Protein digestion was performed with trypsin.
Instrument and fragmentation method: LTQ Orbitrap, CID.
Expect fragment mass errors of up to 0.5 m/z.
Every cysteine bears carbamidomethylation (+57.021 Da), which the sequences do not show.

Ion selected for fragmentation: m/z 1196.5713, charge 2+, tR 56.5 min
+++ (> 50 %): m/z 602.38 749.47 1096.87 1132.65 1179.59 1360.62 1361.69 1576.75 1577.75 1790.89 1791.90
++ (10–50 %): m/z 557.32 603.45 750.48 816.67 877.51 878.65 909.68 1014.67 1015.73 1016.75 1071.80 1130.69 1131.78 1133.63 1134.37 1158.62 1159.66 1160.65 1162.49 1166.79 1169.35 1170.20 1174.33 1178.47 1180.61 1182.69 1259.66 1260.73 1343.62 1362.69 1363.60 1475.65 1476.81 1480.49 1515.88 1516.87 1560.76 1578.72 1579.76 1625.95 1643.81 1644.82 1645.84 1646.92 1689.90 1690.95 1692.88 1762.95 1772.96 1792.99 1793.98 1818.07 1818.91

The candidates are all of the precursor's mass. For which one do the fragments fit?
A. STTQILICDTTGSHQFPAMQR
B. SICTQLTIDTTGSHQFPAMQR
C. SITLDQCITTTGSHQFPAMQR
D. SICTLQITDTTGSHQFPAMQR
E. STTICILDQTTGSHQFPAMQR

Result: D, SICTLQITDTTGSHQFPAMQR.

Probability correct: 0.99
Annotated peaks:
602.38,y5
749.47,y6
877.51,y7
1158.62,y10
1259.66,y11
1360.62,y12
1475.65,y13
1576.75,y14
1689.90,y15
1818.07,y16
909.68,y16++
1096.87,y19++
1133.63,b10
1515.88,b14
1643.81,b15
1790.89,b16
557.32,b5-H2O
1772.96,b16-H2O
1762.95,a16
1014.67,y8 or b9-H2O
603.45,y5 iso1
750.48,y6 iso1
878.65,y7 iso1
1159.66,y10 iso1
1260.73,y11 iso1
1361.69,y12 iso1
1476.81,y13 iso1
1516.87,b14 iso1
1577.75,y14 iso1
1644.82,b15 iso1
1690.95,y15 iso1
1791.90,b16 iso1
1818.91,y16 iso1